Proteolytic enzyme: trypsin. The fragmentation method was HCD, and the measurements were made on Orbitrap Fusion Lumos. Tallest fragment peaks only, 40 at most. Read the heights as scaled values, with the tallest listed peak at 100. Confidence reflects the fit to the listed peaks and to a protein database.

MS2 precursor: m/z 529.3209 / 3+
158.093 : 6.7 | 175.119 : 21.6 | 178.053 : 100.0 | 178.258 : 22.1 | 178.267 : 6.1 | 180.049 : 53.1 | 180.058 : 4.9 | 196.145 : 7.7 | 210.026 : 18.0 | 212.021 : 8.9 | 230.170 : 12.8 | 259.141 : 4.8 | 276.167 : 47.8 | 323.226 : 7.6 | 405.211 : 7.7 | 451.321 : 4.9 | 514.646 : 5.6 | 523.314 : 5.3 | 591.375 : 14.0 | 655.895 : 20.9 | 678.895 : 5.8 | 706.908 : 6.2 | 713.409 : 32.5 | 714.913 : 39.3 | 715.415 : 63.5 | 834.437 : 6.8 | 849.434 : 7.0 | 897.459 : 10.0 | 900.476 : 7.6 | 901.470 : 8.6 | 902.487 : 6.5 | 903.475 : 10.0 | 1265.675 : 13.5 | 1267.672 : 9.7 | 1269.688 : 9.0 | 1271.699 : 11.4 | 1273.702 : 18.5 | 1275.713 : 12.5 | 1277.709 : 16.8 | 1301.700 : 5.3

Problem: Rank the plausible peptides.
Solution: (tmtpro)-K(tmtpro)TLTEETR [firm]

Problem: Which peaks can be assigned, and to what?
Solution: 158.093 = y1-NH3, 175.119 = y1, 259.141 = y2-NH3, 276.167 = y2, 405.211 = y3, 523.314 = p-H2O³⁺, 591.375 = b5²⁺, 655.895 = b6²⁺, 849.434 = y7

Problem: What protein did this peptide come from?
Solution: ATPase family AAA domain-containing protein 3A (Atad3a, Q925I1), residues 116 to 123.

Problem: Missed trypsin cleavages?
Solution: missed=1; after K1.

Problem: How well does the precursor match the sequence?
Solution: m/z (calc) = 529.3183; error = +4.8 ppm.